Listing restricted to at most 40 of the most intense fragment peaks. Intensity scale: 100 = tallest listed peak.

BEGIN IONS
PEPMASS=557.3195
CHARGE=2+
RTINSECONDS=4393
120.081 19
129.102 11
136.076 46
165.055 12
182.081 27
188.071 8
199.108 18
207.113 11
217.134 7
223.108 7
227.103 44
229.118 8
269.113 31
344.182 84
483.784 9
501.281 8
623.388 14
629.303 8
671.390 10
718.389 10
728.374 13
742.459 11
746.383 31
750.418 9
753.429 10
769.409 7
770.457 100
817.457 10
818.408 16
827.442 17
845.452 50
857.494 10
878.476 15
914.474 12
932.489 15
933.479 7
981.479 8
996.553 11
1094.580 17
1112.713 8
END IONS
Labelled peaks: [(344.182, "y3+"), (483.784, "y9++"), (671.390, "b6+"), (770.457, "b7+"), (996.553, "b9+"), (229.118, "y2-H2O+"), (753.429, "b7-NH3+"), (217.134, "a2+"), (742.459, "a7+"), (623.388, "internal PIKNAV"), (120.081, "imm(F)")]
Rank 1: FPIKNAVPEV
Assignment confidence: 90%
Molecular formula: C53H84N12O14; Theoretical neutral mass: 1112.6230 Da; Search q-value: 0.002; Taxon: Homo sapiens; Stretches of unproven order: P2-A6, P8-E9

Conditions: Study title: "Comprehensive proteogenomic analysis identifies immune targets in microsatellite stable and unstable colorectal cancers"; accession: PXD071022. Species of origin: Homo sapiens. Experimental condition: material: primary tumor tissue (colon); clinical group: colorectal adenocarcinoma; extract: HLA class I peptides (W6/32 immunoprecipitation). Sample preparation did not include digestion with a protease. Spectrometer: Orbitrap Ascend.